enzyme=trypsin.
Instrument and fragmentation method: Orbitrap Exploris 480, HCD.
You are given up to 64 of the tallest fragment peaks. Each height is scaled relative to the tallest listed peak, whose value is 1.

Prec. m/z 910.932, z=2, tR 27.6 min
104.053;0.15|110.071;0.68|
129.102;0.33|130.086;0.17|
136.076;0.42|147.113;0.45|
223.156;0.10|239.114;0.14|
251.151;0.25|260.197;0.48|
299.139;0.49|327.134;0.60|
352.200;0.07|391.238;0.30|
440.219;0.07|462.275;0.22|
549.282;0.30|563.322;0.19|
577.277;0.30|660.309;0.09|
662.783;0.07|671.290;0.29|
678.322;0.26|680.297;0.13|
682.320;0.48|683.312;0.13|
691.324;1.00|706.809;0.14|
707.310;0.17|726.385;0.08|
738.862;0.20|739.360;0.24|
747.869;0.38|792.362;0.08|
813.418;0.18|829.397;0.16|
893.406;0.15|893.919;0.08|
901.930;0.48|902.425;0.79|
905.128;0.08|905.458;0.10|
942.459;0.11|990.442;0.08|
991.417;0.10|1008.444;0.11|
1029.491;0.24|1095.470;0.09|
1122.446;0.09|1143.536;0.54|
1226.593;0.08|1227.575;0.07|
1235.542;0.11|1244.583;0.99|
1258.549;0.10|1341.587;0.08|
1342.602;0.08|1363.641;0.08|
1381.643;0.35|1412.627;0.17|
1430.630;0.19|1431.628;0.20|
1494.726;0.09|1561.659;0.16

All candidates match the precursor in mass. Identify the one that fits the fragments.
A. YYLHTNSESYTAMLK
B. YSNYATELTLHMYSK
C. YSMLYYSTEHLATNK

Candidate A, YYLHTNSESYTAMLK. Matched b and y ions: 27 for A, 3 for B and 2 for C.

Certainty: 0.99
Peak assignments: y1 = 147.113, y2 = 260.197, y3 = 391.238, y4 = 462.275, y5 = 563.322, y6 = 726.385, y7 = 813.418, y8 = 942.459, y9 = 1029.491, y10 = 1143.536, y11 = 1244.583, y12 = 1381.643, y12++ = 691.324, y13 = 1494.726, y13++ = 747.869, y14++ = 829.397, b2 = 327.134, b3 = 440.219, b4 = 577.277, b5 = 678.322, b6 = 792.362, b8 = 1008.444, b9 = 1095.470, b10 = 1258.549, b11++ = 680.297, b12 = 1430.630, b13 = 1561.659, y1-H2O = 129.102, y1-NH3 = 130.086, y12-H2O = 1363.641, y12-H2O++ = 682.320, y13-H2O++ = 738.862, y13-NH3++ = 739.360, b5-H2O = 660.309, b8-NH3 = 991.417, b11-H2O = 1341.587, b11-H2O++ = 671.290, b12-H2O++ = 706.809, a2 = 299.139, a4 = 549.282, parent-H2O++ = 901.930, parent-NH3++ = 902.425, int LH-CO = 223.156, int HT = 239.114, int LH = 251.151, int LHT = 352.200, imm M = 104.053, imm H = 110.071, imm Y = 136.076, b12-H2O++ isotope = 707.310, b12 isotope = 1431.628